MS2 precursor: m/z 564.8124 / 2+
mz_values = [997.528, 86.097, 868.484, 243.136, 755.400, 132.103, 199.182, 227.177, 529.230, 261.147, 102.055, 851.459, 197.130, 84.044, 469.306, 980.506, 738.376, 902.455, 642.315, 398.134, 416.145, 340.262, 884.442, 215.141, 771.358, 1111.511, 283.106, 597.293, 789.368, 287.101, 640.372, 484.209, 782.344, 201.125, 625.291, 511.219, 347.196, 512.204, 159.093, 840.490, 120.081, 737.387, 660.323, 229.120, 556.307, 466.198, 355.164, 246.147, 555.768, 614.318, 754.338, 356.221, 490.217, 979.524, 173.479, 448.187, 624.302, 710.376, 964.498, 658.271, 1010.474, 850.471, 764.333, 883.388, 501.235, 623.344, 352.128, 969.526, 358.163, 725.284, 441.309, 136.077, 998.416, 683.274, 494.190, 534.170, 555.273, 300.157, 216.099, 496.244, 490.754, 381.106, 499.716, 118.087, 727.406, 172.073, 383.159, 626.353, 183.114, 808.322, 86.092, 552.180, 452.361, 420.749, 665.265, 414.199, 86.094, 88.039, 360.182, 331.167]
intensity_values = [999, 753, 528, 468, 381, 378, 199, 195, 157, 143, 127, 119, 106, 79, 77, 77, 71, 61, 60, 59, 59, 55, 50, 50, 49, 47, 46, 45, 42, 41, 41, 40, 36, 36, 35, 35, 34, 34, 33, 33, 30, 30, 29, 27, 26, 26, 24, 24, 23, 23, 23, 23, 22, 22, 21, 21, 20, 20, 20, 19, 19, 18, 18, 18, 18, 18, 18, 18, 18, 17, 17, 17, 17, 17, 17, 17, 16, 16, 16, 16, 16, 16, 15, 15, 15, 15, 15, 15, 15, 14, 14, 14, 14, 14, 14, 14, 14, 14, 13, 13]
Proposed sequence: LILEGNDIEL, probability 99%
PTMs: none | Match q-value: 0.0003 | Protein: Large ribosomal subunit protein uL6 (RPL9, P32969) | Species: Homo sapiens
Marked peaks: 84.044 -> Imm-E-H2O, 86.097 -> Imm-L/I, 88.039 -> Imm-D, 102.055 -> Imm-E, 132.103 -> y1+, 172.073 -> GN internal, 199.182 -> a2+, 201.125 -> DI-CO internal, 227.177 -> b2+, 229.120 -> DI internal, 243.136 -> y2-H2O+, 261.147 -> y2+, 287.101 -> GND internal, 300.157 -> LEG internal, 340.262 -> b3+, 356.221 -> y3-H2O+, 358.163 -> DIE internal, 414.199 -> LEGN internal, 416.145 -> EGND internal, 441.309 -> a4+, 469.306 -> b4+, 556.307 -> p-NH3++, 623.344 -> b6-NH3+, 640.372 -> b6+, 642.315 -> y6-H2O+, 660.323 -> y6+, 727.406 -> a7+, 737.387 -> b7-H2O+, 738.376 -> b7-NH3+, 755.400 -> b7+, 771.358 -> y7-H2O+, 789.368 -> y7+, 840.490 -> a8+, 850.471 -> b8-H2O+, 851.459 -> b8-NH3+, 868.484 -> b8+, 884.442 -> y8-H2O+, 902.455 -> y8+, 979.524 -> b9-H2O+, 980.506 -> b9-NH3+, 997.528 -> b9+

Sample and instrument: The sample was taken from Homo sapiens. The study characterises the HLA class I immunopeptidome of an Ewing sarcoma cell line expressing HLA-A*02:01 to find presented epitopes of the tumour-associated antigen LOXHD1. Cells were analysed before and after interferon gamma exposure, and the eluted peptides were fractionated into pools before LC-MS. Keep in mind that nobody digested this sample with a protease before measuring it. What were the spectra measured on? Orbitrap Fusion.